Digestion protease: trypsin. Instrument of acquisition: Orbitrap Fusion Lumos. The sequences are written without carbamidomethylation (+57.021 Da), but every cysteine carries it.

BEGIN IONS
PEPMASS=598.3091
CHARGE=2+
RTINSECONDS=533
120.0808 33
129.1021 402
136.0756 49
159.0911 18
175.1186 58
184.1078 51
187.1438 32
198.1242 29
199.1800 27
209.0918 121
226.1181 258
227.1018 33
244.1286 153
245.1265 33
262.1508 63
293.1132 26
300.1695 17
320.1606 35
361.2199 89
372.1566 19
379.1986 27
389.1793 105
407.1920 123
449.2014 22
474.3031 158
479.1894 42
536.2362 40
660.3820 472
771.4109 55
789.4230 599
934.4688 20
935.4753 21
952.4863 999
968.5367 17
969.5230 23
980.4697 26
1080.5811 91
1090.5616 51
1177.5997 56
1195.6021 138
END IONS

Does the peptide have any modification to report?
No, nothing to report.

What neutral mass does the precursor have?
The neutral mass is 1194.604 Da, from (m/z − 1.00728) × 2.

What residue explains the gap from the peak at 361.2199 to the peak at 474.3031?
Difference 113.0832, in line with leucine or isoleucine (L/I) (residue mass 113.0841).

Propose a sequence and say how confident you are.
DKYEWLVSR, 0.99

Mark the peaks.
952.4863 y7 | 789.4230 y6 | 660.3820 y5 | 226.1181 b2-H2O | 474.3031 y4 | 244.1286 b2 | 1195.6021 p | 407.1920 b3 | 389.1793 b3-H2O | 1080.5811 y8 | 361.2199 y3 | 262.1508 y2 | 175.1186 y1 | 771.4109 y6-H2O | 136.0756 imm. Y | 479.1894 int(YEW) | 536.2362 b4 | 245.1265 y2-NH3 | 227.1018 b2-NH3 | 379.1986 a3 | 293.1132 int(YE) | 935.4753 b7 isotope | 934.4688 b7 | 159.0911 imm. W | 300.1695 int(WL)

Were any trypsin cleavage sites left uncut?
1 missed, following K2.

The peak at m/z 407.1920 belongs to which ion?
The ion observed at m/z 407.1920 is b3. It represents the first 3 residues (DKY), charge 1+.